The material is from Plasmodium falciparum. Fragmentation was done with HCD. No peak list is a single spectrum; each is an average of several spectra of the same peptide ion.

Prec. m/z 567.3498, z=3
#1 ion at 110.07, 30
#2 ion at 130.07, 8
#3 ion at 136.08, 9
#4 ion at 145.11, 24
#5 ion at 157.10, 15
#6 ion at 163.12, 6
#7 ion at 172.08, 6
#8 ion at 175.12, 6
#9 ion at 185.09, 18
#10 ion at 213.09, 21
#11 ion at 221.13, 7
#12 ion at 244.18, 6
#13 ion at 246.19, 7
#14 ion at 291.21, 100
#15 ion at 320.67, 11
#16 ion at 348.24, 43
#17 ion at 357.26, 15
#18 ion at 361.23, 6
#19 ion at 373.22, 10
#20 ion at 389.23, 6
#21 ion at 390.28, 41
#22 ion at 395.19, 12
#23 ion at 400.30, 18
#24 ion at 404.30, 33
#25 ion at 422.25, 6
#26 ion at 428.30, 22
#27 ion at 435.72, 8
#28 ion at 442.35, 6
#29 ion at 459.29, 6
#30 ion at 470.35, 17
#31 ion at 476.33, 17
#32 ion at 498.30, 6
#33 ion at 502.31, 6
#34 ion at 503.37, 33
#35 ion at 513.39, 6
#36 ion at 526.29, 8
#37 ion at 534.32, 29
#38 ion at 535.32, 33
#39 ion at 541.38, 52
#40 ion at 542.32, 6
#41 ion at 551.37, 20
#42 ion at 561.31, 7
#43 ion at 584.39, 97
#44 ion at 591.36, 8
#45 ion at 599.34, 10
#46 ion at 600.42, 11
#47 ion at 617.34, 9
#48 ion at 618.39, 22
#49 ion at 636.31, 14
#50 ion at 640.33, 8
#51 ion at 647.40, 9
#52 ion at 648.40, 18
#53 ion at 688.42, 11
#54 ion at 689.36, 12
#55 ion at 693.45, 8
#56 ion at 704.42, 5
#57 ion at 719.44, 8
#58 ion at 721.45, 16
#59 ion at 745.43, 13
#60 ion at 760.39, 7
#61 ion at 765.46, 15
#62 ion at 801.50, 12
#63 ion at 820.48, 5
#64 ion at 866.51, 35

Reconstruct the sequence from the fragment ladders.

The uncharged mass of the precursor at m/z 567.3498 (3+) is 1699.028 Da.

y series, read from the C-terminus, beginning at water plus a proton (19.018):
y1 291.21: +272.19 = K(+144.10)
y2 390.28: +99.07 = V
y3 503.37: +113.09 = L/I
y4 618.39: +115.02 = D
y5 765.46: +147.07 = F
y6 866.51: +101.05 = T
From the last y ion to the intact peptide (MH+): 833.52 = unidentified residues

Beginning at a proton (1.007), read the b ions from the N-terminus:
b1 244.18: +243.17 = V with the terminal +144.10
b2 357.26: +113.08 = L/I
b3 470.35: +113.09 = L/I
b4 584.39: +114.04 = N
b5 721.45: +137.06 = H

Given the precursor mass, the b ion at 721.45 and the y ion at 866.51 break bonds that are 113.08 apart: L/I

The spectrum is assigned to [iTRAQ4plex]-VILNHITFDLVK[iTRAQ4plex], calculated mass 1699.028 Da. The mass differences alone cannot distinguish L from I.

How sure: 0.99
Fragment assignments: 110.07: imm. H, 145.11: intact tag, 244.18: b1, 291.21: y1, 357.26: b2, 361.23: b5^2, 390.28: y2, 442.35: a3, 459.29: b7-H2O^2, 470.35: b3, 503.37: y3, 584.39: b4, 599.34: b9^2, 618.39: y4, 693.45: a5, 704.42: b5-NH3, 721.45: b5, 765.46: y5, 866.51: y6